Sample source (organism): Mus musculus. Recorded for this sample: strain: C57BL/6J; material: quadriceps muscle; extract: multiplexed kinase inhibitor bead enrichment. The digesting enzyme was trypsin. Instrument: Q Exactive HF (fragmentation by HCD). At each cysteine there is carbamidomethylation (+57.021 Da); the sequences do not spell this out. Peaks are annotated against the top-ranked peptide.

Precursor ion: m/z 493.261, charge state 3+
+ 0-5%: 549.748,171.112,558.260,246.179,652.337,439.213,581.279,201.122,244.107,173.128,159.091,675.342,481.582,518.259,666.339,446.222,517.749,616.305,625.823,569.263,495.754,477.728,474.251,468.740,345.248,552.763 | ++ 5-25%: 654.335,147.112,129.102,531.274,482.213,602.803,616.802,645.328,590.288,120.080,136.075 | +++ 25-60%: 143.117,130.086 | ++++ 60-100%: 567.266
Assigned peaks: y1 (147.11), y2 (246.18), y3 (345.25), y3++ (173.13), y11++ (625.82), y12++ (654.34), y13+++ (474.25), b2 (171.11), y1-H2O (129.10), y1-NH3 (130.09), y12-H2O++ (645.33), a2 (143.12), imm. W (159.09)
Peptide candidates: {"GIGWVPIGSLDVVK with a calcium ion in place of two protons (+37.947 Da); the site is not settled": 0.40}